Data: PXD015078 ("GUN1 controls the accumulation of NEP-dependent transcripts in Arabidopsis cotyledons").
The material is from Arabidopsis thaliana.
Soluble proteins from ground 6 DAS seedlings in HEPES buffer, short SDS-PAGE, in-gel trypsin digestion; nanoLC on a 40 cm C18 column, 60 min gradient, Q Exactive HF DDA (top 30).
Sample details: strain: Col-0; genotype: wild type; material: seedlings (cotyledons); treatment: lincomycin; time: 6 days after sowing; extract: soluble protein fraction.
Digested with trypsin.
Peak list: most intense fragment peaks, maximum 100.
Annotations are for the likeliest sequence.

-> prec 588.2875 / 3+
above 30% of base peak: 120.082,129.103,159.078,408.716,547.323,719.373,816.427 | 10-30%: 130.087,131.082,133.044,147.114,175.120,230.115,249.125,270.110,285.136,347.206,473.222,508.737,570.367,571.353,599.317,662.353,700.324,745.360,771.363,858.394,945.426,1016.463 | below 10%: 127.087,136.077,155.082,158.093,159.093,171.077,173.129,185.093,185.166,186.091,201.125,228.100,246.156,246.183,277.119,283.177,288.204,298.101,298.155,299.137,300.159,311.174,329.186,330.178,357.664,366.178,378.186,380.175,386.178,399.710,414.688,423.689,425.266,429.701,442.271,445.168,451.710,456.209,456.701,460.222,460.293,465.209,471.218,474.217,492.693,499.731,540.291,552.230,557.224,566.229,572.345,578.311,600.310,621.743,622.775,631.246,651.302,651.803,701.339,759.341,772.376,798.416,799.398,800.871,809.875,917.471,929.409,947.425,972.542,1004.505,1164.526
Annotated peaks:
immonium F	120.082
internal PG-28	127.087
immonium C(cam)	133.044
internal PG	155.082
b2^2	158.093
immonium W	159.093
internal SL-28	173.129
y1	175.120
internal SL	201.125
y2	246.156
internal PGD	270.110
internal FH	285.136
internal HC(+57.02)	298.101
b2-17	298.155
b4^2	300.159
y3-17	330.178
y3	347.206
b5^2	380.175
y8-18^2	399.710
y8^2	408.716
b6-18^2	414.688
b6^2	423.689
internal FHC(+57.02)	445.168
y4	460.293
b7-18^2	465.209
internal WFH	471.218
b7^2	474.217
y5	547.323
b4	599.317
internal WFHC(+57.02)	631.246
y12^2	651.302
y12^2+i	651.803
y6	662.353
y7	719.373
b5	759.341
y8-18	798.416
y8-17	799.398
y8	816.427
y9	917.471
b7-18	929.409
b7	947.425
y10	1004.505
y11	1164.526
Proposed sequence: KWFHC(+57.02)STPGDSLTAR (confidence 99%)
PTMs: carbamidomethylation on C5
Molecular formula: C77H115N23O23S
Calculated mass: 1761.8257 Da
Precursor mass error: +8.5 ppm
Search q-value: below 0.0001
Precursor neutral mass: 1761.841 Da
Order not shown by the fragments: K1-W2